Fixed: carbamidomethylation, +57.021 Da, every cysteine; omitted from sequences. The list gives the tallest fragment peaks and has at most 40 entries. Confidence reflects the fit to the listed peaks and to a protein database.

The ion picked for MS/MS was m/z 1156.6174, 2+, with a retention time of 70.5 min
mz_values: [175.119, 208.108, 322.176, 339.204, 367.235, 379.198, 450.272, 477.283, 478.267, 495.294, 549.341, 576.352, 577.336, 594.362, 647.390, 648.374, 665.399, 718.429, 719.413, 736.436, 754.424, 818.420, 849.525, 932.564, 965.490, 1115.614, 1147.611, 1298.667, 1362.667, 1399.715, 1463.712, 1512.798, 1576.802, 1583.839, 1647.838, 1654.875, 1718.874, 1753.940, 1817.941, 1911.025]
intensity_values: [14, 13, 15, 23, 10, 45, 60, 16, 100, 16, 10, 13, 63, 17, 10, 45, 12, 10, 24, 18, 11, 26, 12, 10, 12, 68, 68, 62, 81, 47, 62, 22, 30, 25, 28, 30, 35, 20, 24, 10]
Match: QPIGVVAAITPWNFPNAM[+15.9949]ITR
Conf.: 0.99
Runners-up: none
PTMs: oxidation on M18
Calculated monoisotopic mass: 2311.2147 Da
Matched intensity: 88%
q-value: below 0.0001
From protein: Succinate-semialdehyde dehydrogenase (GPY51_03460, A0A6L9JMJ0)
Residues: 146-166
Observed mass: 2311.220 Da
Residues whose order the peaks leave open: Q1-I3, G4-V5, P11-N13, P15-T20
Ions assigned:
175.119: y1+
208.108: b2-H2O+
322.176: b3-NH3+
339.204: b3+
367.235: int. PIGV
379.198: b4-NH3+
477.283: b5-H2O+
478.267: b5-NH3+
495.294: b5+
576.352: b6-H2O+
577.336: b6-NH3+
594.362: b6+
647.390: b7-H2O+
648.374: b7-NH3+
665.399: b7+
718.429: b8-H2O+
719.413: b8-NH3+
736.436: b8+
754.424: y7-CH4SO+
818.420: y7+
849.525: b9+
932.564: b10-H2O+
965.490: y8+
1147.611: parent-H2O++
1298.667: y11-CH4SO+
1362.667: y11+
1399.715: y12-CH4SO+
1463.712: y12+
1512.798: y13-CH4SO+
1576.802: y13+
1583.839: y14-CH4SO+
1647.838: y14+
1654.875: y15-CH4SO+
1718.874: y15+
1753.940: y16-CH4SO+
1817.941: y16+

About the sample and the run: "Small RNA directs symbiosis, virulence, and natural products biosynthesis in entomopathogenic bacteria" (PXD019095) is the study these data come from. Source organism: Photorhabdus laumondii. Protease: trypsin. MS instrument: Q Exactive.